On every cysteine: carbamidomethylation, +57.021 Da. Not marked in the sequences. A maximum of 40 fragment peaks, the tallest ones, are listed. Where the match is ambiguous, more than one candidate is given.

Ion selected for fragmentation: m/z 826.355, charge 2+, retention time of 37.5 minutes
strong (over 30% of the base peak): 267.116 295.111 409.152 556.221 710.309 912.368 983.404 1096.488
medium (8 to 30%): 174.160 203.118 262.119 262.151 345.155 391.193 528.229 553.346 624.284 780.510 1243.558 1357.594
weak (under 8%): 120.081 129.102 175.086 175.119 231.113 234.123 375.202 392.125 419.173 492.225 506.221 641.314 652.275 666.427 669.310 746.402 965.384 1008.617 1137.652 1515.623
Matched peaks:
175.119 → y1
262.151 → y2
391.193 → y3
506.221 → y4
710.309 → y6
912.368 → y8
983.404 → y9
1096.488 → y10
1243.558 → y11
1357.594 → y12
295.111 → b2
409.152 → b3
556.221 → b4
669.310 → b5
231.113 → b2-64
345.155 → b3-64
392.125 → b3-17
492.225 → b4-64
652.275 → b5-17
267.116 → a2
528.229 → a4
641.314 → a5
234.123 → int FN-28
262.119 → int FN
375.202 → int NFL
120.081 → imm F
Proposed peptides:
1) M[Oxidation]FNFLASDGFDESR (99%)
PTMs: oxidation on M1
Chemical formula: C72H102N18O25S
Calculated monoisotopic mass: 1650.6984 Da
Intensity explained: 85%
Precursor neutral mass: 1650.695 Da
Residues the ladder does not order: M1-F2, S7-D8, G9-F10

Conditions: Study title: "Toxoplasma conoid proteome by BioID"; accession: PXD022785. The sample analysed here came from Toxoplasma gondii RH. Sample details: strain: RH Δku80 TATi; material: tachyzoites; treatment: biotin; dose: 150 µM; time: 24 h; medium: ED1 medium in human foreskin fibroblasts; extract: streptavidin pulldown. Enzyme: trypsin. MS used: Q Exactive.